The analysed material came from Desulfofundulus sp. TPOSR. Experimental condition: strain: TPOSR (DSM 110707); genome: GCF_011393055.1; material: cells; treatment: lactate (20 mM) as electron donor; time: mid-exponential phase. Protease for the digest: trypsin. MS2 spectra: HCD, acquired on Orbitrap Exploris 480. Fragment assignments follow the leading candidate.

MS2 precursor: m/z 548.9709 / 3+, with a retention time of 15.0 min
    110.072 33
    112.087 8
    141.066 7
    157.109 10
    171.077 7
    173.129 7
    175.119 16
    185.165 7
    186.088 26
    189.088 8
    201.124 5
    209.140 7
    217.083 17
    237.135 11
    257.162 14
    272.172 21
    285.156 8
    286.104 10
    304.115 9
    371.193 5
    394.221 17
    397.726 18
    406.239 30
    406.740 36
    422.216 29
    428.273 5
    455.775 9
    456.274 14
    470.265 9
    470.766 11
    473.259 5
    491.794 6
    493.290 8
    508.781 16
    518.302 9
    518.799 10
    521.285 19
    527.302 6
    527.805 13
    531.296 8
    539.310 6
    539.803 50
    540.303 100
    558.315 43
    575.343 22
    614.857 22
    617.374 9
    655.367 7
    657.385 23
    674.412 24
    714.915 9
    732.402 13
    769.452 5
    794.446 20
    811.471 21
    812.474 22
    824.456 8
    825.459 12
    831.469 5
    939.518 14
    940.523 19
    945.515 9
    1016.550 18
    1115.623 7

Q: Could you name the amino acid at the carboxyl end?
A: R = arginine.

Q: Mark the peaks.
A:
175.119	y1
617.374	y5
732.402	y6
831.469	y7
945.515	y8
473.259	y8^2+
1016.550	y9
508.781	y9^2+
1115.623	y10
558.315	y10^2+
614.857	y11^2+
714.915	y13^2+
217.083	b2
304.115	b3
157.109	y1-18
286.104	b3-18
189.088	a2
285.156	int VAN
112.087	R-17 immonium

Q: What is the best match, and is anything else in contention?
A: TDSIIVANVDGEKKR
Est. probability: 99%